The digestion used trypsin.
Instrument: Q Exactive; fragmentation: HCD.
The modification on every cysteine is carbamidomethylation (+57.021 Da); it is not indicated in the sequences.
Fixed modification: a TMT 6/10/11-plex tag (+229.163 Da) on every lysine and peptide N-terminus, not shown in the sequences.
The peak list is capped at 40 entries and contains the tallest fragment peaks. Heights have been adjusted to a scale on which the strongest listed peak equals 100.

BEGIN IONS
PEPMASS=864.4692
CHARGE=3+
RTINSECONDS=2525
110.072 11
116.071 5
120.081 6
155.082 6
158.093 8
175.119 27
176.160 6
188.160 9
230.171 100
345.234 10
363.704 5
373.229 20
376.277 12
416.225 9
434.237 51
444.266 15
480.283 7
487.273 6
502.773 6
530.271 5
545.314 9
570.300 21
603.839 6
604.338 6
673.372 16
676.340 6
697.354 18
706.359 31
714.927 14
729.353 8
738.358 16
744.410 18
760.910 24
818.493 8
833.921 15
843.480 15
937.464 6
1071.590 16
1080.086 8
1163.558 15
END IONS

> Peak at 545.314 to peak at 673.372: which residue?
With a residue mass of 128.059, glutamine (Q) matches the gap of 128.058.

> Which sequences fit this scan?
E[+14.0157]ATQAVLDKPETLSSDASTR
Posterior probability: 90%
Alternative assignments: none close

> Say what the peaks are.
158.093 → y1-NH3
175.119 → y1
230.171 → tag ion
345.234 → a1
373.229 → b1
416.225 → y4-H2O
434.237 → y4
444.266 → b2
545.314 → b3
673.372 → b4
714.927 → b9++
744.410 → b5
760.910 → y12++
843.480 → b6
937.464 → y9
1071.590 → b8
1163.558 → y11

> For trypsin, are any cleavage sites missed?
Count: 0.